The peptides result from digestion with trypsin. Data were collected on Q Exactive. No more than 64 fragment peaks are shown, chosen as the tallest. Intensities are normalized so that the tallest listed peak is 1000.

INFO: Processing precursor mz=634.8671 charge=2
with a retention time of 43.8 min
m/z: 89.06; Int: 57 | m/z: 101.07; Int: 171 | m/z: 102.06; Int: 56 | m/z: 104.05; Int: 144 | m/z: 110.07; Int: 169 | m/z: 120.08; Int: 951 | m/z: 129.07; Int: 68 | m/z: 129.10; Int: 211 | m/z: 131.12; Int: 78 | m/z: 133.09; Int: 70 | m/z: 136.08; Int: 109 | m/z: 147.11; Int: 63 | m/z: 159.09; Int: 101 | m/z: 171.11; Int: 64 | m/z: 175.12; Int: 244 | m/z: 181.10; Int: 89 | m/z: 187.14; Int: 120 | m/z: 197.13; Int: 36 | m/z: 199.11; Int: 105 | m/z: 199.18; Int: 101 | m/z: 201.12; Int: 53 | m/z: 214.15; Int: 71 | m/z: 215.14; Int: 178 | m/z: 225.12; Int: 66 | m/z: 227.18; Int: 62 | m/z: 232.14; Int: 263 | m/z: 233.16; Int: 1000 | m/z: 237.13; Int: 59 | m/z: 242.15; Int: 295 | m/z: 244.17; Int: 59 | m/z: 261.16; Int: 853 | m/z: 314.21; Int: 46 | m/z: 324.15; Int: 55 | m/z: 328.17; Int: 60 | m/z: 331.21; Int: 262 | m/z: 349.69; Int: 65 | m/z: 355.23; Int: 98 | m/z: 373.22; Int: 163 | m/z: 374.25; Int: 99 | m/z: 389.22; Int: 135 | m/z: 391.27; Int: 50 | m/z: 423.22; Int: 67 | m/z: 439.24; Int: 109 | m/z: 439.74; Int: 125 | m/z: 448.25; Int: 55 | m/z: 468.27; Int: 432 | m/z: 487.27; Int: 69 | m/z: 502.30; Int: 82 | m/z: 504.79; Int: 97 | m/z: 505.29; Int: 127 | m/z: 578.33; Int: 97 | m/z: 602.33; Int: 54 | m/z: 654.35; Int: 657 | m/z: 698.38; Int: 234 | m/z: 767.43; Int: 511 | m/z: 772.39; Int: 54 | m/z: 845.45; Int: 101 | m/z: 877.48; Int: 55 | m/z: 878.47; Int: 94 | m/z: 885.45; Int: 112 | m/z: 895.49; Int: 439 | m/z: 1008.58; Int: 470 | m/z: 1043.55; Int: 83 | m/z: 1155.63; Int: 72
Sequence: IFLQLWHVGR
Est. probability: 0.95
Other candidates: IFIQLWHVGR (0.05)
These differ only by I and L, which have the same mass.
PTMs: none; Formula: C62H93N17O12; Bond coverage: 9 of 9; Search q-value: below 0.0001; Measured neutral mass: 1267.720 Da; Residues the ladder does not order: none
Peak identities for the leading candidate: a2 233.16 | F immonium 120.08 | b2 261.16 | y5 654.35 | y6 767.43 | y8 1008.58 | y7 895.49 | y4 468.27 | internal-LQ 242.15 | y2 232.14 | y3 331.21 | y1 175.12 | Q immonium 101.07 | H immonium 110.07 | internal-FLQ 389.22 | y7-NH3^2+ 439.74 | W immonium 159.09 | b3 374.25 | internal-LQL 355.23 | y9^2+ 578.33 | y8^2+ 504.79 | b4 502.30 | internal-LQ-CO 214.15 | internal-HV 237.13 | internal-WH 324.15 | y7^2+ 448.25